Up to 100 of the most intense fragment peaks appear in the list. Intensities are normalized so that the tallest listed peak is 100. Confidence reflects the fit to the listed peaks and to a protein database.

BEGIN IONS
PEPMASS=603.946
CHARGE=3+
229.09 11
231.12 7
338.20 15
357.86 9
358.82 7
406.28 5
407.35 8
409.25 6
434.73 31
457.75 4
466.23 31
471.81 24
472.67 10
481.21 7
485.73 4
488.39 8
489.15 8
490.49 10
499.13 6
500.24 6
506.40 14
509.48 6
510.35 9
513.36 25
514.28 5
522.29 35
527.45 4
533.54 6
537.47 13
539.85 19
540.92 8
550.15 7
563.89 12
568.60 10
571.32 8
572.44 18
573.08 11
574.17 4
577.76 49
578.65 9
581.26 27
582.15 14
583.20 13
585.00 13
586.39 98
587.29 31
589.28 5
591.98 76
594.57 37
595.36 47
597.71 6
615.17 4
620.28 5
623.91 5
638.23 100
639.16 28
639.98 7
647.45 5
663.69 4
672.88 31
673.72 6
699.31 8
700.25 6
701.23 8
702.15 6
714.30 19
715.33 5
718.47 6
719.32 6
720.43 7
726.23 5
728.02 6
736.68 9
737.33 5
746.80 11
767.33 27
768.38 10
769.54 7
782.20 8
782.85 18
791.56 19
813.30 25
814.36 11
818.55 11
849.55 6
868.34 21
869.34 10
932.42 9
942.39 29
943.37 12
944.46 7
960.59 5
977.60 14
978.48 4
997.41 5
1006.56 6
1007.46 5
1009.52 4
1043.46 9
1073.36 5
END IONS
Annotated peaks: b2 = 229.09, y2 = 338.20, b6^2+ = 357.86, y3 = 409.25, y8^2+ = 434.73, y4 = 466.23, b8^2+ = 471.81, y9^2+ = 499.13, b9-H2O^2+ = 513.36, b9^2+ = 522.29, y10-H2O^2+ = 539.85, b10-H2O^2+ = 577.76, y5 = 581.26, y6-H2O = 620.28, y6 = 638.23, y6 M+1 = 639.16, b12^2+ = 672.88, b13^2+ = 701.23, b6 = 714.30, b6 M+1 = 715.33, b14^2+ = 736.68, y7 = 767.33, y7 M+1 = 768.38, y14^2+ = 791.56, b7 = 813.30, b7 M+1 = 814.36, b15^2+ = 818.55, y8 = 868.34, y8 M+1 = 869.34, b8 = 942.39, b8 M+1 = 943.37, y9 = 997.41, b9 = 1043.46
Suggested sequence: VEDRVDVETEGDGAYR (prob. 0.99)
Molecular formula: C74H116N22O31
Theoretical neutral mass: 1808.8177 Da
Intensity explained: 47%
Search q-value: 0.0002
Protein match: FAD-binding PCMH-type domain-containing protein (KP509_31G007000, A0A8T2QVE2)
Order not shown by the fragments: V1-E2, D3-D6

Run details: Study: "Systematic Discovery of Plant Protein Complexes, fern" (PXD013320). Sample species: Ceratopteris richardii. The digest was prepared with trypsin. Spectra were acquired on Orbitrap Fusion. Low-resolution MS/MS; allow 0.5 m/z on fragment masses.